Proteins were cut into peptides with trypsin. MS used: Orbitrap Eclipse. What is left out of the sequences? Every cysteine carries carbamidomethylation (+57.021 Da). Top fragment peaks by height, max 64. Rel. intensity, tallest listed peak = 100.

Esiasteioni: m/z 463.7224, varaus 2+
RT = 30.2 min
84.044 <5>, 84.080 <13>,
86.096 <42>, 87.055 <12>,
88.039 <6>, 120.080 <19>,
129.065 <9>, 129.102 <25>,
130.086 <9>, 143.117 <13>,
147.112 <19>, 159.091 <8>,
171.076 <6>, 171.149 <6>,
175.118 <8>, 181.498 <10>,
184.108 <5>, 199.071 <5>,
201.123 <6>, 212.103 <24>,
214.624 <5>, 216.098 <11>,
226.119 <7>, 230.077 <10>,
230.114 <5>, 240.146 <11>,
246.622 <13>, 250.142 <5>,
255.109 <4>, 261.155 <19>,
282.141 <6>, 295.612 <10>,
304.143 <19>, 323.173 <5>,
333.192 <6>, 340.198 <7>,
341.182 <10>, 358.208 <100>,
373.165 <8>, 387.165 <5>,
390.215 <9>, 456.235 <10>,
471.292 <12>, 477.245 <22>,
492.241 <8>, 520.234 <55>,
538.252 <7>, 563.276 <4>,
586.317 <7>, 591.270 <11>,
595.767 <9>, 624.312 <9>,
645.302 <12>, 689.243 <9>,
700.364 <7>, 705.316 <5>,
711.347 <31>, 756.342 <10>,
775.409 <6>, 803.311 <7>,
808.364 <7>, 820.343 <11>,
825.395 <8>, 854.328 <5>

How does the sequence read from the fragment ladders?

The precursor is at m/z 463.7224, its charge is 2+, and its neutral mass is 925.430 Da.

y series, reading in from the C-terminus, initial value water plus a proton (19.018):
y1 147.112: +128.094 = K
y2 333.192: +186.080 = W
y3 390.215: +57.023 = G
y4 477.245: +87.030 = S
y5 624.312: +147.067 = F
y6 711.347: +87.035 = S
y7 825.395: +114.048 = N
What is left from the last y ion to MH+: 101.04 = T

This spectrum was matched to TNSFSGWK, which has a computed mass of 925.429 Da.

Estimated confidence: 99%
Assignments: {"147.112": "y1+", "333.192": "y2+", "390.215": "y3+", "477.245": "y4+", "624.312": "y5+", "711.347": "y6+", "825.395": "y7+", "216.098": "b2+", "129.102": "y1-H2O+", "130.086": "y1-NH3+", "808.364": "y7-NH3+", "199.071": "b2-NH3+", "84.080": "imm. K-NH3", "87.055": "imm. N", "120.080": "imm. F", "159.091": "imm. W"}